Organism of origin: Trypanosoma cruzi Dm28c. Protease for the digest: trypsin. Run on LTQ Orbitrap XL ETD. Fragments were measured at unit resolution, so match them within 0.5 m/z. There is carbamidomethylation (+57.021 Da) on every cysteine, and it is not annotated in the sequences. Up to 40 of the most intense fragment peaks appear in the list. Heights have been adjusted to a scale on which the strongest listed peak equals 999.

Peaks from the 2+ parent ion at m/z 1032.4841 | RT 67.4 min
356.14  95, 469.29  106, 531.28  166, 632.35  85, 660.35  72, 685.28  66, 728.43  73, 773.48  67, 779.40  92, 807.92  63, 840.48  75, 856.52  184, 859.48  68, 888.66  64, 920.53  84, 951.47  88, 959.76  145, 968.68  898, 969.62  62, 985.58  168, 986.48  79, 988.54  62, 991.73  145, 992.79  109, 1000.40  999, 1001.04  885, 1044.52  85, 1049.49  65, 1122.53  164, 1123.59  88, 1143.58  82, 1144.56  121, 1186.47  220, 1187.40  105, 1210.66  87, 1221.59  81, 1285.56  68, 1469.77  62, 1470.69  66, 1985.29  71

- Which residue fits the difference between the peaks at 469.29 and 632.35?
  Observed 163.06, residue mass 163.06, matched to tyrosine (Y).

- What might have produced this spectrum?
  [Gln->pyro-Glu]-QLMLYM[Oxidation]VHEM[Oxidation]IEGLEGR - 0.98

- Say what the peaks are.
  356.14 → b3
469.29 → b4
531.28 → y5
632.35 → b5
660.35 → y6
773.48 → y7
779.40 → b6
920.53 → y8
1049.49 → y9
1144.56 → b9
1186.47 → y10
1187.40 → y10 iso1
1285.56 → y11

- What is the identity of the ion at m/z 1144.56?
  That peak, m/z 1144.56, is b9: the first 9 residues (QLMLYMVHE), charge 1+.

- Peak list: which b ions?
  b3, b4, b5, b6 and b9.